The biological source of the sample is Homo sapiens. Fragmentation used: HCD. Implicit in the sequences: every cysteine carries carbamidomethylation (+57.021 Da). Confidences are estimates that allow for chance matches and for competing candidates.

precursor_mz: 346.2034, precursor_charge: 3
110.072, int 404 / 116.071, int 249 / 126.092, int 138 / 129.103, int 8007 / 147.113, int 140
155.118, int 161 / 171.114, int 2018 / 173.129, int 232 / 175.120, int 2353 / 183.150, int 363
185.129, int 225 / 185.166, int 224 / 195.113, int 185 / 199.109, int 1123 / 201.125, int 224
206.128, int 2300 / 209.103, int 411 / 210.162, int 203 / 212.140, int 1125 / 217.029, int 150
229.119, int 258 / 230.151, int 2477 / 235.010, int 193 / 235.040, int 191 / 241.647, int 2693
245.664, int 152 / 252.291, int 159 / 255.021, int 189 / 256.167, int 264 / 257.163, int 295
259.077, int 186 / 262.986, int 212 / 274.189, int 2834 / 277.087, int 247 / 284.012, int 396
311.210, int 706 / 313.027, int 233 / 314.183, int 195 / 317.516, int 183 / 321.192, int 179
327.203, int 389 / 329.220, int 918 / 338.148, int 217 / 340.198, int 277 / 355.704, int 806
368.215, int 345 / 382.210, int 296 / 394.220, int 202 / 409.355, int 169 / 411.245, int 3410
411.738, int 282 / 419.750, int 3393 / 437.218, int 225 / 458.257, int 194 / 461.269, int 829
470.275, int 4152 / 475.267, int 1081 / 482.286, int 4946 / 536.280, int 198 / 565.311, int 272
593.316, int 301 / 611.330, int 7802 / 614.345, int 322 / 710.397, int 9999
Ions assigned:
- y6, 710.397
- y5, 611.330
- y4, 482.286
- y8++, 470.275
- y3, 411.245
- y7++, 419.750
- y2, 274.189
- y4++, 241.647
- internal TK, 230.151
- y1, 175.120
- y3++, 206.128
- a2, 171.114
- internal TK-H2O, 212.140
- b2, 199.109
- internal TKV, 329.220
- y8-H2O++, 461.269
- y6++, 355.704
- internal TKV-H2O, 311.210
- internal AH, 209.103
- imm H, 110.072
- b3, 327.203
- y5-H2O, 593.316
- b7++, 382.210
- y2-NH3, 257.163
- parent-H2O+++, 340.198
- internal VE, 229.119
- internal VEAH, 437.218
- internal VE-CO, 201.125
- internal EAH, 338.148
- y3-NH3, 394.220
Candidates:
1. PTKVEAHVR [high]
Chemical formula: C45H77N15O13
Calculated mass: 1035.5825 Da
Error: +5.6 ppm
Matched intensity: 78%
From protein: U4/U6 small nuclear ribonucleoprotein Prp3 (PRPF3, O43395)
Taxon: Homo sapiens
Measured neutral mass: 1035.588 Da